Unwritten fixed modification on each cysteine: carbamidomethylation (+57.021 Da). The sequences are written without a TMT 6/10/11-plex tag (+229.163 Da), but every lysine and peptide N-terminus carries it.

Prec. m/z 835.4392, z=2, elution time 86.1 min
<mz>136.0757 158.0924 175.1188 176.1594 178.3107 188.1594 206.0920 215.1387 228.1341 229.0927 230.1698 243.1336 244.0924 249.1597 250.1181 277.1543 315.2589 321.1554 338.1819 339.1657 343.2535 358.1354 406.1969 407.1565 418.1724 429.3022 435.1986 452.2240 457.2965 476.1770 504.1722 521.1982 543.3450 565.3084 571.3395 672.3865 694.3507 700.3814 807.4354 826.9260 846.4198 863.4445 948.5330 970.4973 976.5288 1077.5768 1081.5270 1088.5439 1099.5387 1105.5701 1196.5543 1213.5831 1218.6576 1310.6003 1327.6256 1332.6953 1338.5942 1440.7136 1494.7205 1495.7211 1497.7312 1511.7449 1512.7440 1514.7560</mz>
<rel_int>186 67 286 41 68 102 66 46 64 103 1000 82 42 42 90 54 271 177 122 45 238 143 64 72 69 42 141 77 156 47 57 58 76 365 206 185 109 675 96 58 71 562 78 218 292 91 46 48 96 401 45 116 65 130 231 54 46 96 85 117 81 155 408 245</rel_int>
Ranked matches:
* LNNEYLELNYR [0.99]
Modifications: only the fixed ones
Molecular formula: C72[13C]4H117N18[15N]O23
Theoretical neutral mass: 1668.8674 Da
Error: -2.1 ppm
Backbone bonds with an ion: 10 of 10
From protein: Neprilysin (Mme, Q61391)
Protein positions: 493-503
Organism: Mus musculus
Precursor neutral mass: 1668.864 Da
Fragment ions:
230.1698: cleaved tag
700.3814: b4
863.4445: b5
1105.5701: b7
565.3084: y4
976.5288: b6
175.1188: y1
315.2589: a1
343.2535: b1
1327.6256: y10
970.4973: y7
571.3395: b3
136.0757: Imm-Y
672.3865: a4
321.1554: y2-NH3
457.2965: b2
358.1354: internal NNE
435.1986: y3-NH3
1310.6003: y10-NH3
338.1819: y2
1213.5831: y9
694.3507: y5
229.0927: internal NN
807.4354: y6
1099.5387: y8
1077.5768: a7
243.1336: internal LE
948.5330: a6
452.2240: y3
543.3450: a3
407.1565: internal NEY
846.4198: b5-NH3
158.0924: y1-NH3
1218.6576: b8
406.1969: internal EYL
228.1341: internal LN
826.9260: p-NH3²⁺
521.1982: internal NNEY
277.1543: internal YL
1332.6953: b9
1088.5439: b7-NH3
215.1387: internal LE-CO
1081.5270: y8-H2O
339.1657: y5-NH3²⁺
1196.5543: y9-NH3
249.1597: internal YL-CO
244.0924: internal NE
429.3022: a2

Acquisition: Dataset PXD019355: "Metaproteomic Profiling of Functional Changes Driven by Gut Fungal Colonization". Biological source: Mus musculus. Recorded for this sample: material: jejunal tissue. The digestion used trypsin. Data were collected with HCD fragmentation on Orbitrap Fusion Lumos.